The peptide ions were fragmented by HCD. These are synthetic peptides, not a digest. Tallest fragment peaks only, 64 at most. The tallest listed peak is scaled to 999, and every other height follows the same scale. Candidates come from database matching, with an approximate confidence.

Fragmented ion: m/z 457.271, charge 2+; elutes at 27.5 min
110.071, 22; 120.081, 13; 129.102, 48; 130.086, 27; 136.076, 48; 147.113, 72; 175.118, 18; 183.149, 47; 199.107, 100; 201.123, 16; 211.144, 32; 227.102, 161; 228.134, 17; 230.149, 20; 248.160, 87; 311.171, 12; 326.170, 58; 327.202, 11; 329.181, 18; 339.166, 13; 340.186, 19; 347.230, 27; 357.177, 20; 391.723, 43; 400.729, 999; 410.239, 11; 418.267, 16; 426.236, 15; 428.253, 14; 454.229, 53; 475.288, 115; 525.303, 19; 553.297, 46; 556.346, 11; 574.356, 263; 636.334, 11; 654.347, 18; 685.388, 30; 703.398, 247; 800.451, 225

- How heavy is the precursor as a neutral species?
  912.527 Da; that is (m/z − 1.00728) times 2.

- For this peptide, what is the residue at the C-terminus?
  Residue: lysine (K).

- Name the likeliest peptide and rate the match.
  {"IPEVGAVTK": "99%"}

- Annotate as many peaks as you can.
  y1-H2O = 129.102 | y1-NH3 = 130.086 | y1 = 147.113 | a2 = 183.149 | PE-CO internal = 199.107 | y4-NH3^2 = 201.123 | b2 = 211.144 | PE internal = 227.102 | VGA internal = 228.134 | y2-H2O = 230.149 | y2 = 248.160 | PEV internal = 326.170 | VGAV internal = 327.202 | GAVT internal = 329.181 | b3 = 340.186 | y3 = 347.230 | EVGA internal = 357.177 | y8-H2O^2 = 391.723 | y8^2 = 400.729 | y4 = 418.267 | PEVGA internal = 454.229 | y5 = 475.288 | PEVGAV internal = 553.297 | y6-H2O = 556.346 | y6 = 574.356 | y7-H2O = 685.388 | y7 = 703.398 | y8 = 800.451